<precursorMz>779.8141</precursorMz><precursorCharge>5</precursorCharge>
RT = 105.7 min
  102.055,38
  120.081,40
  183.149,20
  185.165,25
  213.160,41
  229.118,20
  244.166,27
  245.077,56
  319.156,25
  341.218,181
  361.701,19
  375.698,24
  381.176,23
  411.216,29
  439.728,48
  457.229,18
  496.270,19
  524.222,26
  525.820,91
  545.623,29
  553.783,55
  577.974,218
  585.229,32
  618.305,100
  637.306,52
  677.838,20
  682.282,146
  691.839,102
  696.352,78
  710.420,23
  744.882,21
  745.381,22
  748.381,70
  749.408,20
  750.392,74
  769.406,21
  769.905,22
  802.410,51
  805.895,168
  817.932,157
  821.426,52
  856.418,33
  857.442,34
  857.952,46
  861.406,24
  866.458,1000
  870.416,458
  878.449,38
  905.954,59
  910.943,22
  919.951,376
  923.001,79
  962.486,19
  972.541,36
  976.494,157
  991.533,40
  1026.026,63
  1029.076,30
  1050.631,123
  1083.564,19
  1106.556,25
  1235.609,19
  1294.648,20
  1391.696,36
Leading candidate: DRHDLIAGIDEFLDEVIVLPPGEWDPTIRIEPPK
Reliability: very strong, 99%
Modifications: none | Calculated monoisotopic mass: 3894.0204 Da | Precursor mass error: +3.5 ppm | Explained intensity: 90% | Bonds covered: 21 of 33 | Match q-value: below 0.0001 | Species: Mus musculus | Order not shown by the fragments: D1-D4, G22-D25, P26-E31, P33-K34
Annotation: y2 = 244.17 | y3 = 341.22 | y9 = 1050.63 | y9(2+) = 525.82 | y13(2+) = 769.41 | y14(2+) = 817.93 | y14(3+) = 545.62 | y15(2+) = 866.46 | y15(3+) = 577.97 | y16(2+) = 923.00 | y17(2+) = 972.54 | y18(2+) = 1029.08 | b4 = 524.22 | b5 = 637.31 | b5(2+) = 319.16 | b6 = 750.39 | b6(2+) = 375.70 | b7 = 821.43 | b7(2+) = 411.22 | b8 = 878.45 | b8(2+) = 439.73 | b9 = 991.53 | b9(2+) = 496.27 | b10 = 1106.56 | b10(2+) = 553.78 | b11 = 1235.61 | b11(2+) = 618.31 | b12(2+) = 691.84 | b13(2+) = 748.38 | b14(2+) = 805.90 | b15(2+) = 870.42 | b16(2+) = 919.95 | b17(2+) = 976.49 | b18(2+) = 1026.03 | y15-NH3(2+) = 857.95 | b16-H2O(2+) = 910.94 | int. VI-CO = 185.17 | int. VI = 213.16 | int. DL = 229.12 | int. DE = 245.08 | int. PPGE = 381.18 | int. LDEV = 457.23 | int. PGEWD = 585.23 | int. PPGEWD = 682.28 | int. PTIRIE = 710.42 | immonium E = 102.06 | immonium F = 120.08 | y13(2+) M+1 = 769.91

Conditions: Source organism: Mus musculus. Sample details: strain: C57BL/10J; extract: SDS lysate, MED FASP LysC and trypsin digest. Proteolysis was carried out with trypsin. Instrument = Q Exactive HF; fragmentation = HCD.